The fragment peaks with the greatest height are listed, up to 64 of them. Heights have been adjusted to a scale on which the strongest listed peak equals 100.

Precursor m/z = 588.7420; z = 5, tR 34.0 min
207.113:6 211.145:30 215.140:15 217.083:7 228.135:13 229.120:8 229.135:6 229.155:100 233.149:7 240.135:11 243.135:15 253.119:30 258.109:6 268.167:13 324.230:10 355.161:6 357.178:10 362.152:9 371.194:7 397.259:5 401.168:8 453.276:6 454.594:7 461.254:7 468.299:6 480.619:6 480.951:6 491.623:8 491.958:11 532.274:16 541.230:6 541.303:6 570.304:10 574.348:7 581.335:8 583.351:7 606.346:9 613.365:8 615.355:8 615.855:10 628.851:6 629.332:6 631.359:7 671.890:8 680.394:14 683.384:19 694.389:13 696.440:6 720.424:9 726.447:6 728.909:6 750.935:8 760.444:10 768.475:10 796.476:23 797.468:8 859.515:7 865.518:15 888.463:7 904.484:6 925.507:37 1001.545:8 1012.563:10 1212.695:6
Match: INEKKISSMKDLLPILEQVAKM(ox)GKPL
Posterior probability: 0.90
Other possibilities: none close
Molecular formula: C131H231N33O38S2 | Calculated monoisotopic mass: 2938.6599 Da | Mass error: +4.7 ppm | Intensity explained: 51% | Cleavages seen: 12 of 25 | Source protein: Chaperonin GroEL (groEL, A0A0K2G9S5) | Species: Nitrospira moscoviensis | Neutral mass: 2938.674 Da | Order not shown by the fragments: I1-N2, S7-L12, L16-Q18, A20-K24, P25-L26
Fragment ions: y2-H2O (211.145); b2 (228.135); y2 (229.155); b4^2 (243.135); internal LLP (324.230); b3 (357.178); internal LEQ (371.194); internal PILE (453.276); internal KM(ox)GK (461.254); y13^3 (480.619); y13^3+i (480.951); internal PILEQ (581.335); y11-CH4SO^2 (583.351); y11-H2O^2 (606.346); b5 (613.365); y11^2 (615.355); y11^2+i (615.855); b11-H2O^2 (628.851); b11-NH3^2 (629.332); y12^2 (671.890); b12^2 (694.389); y7-CH4SO (696.440); y13^2 (720.424); b6 (726.447); b13^2 (750.935); y7 (760.444); b7-NH3 (796.476); y8 (859.515); y11-NH3 (1212.695)

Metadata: Sample from Nitrospira moscoviensis. Conditions of this sample: strain: M-1; genome: NZ_CP011801.1; material: cells; medium: NOB mineral salts medium with nitrite; setting: membrane bioreactor, steady state; extract: membrane protein fraction (DDM solubilised). Protease for the digest: chymotrypsin. Run on Q Exactive.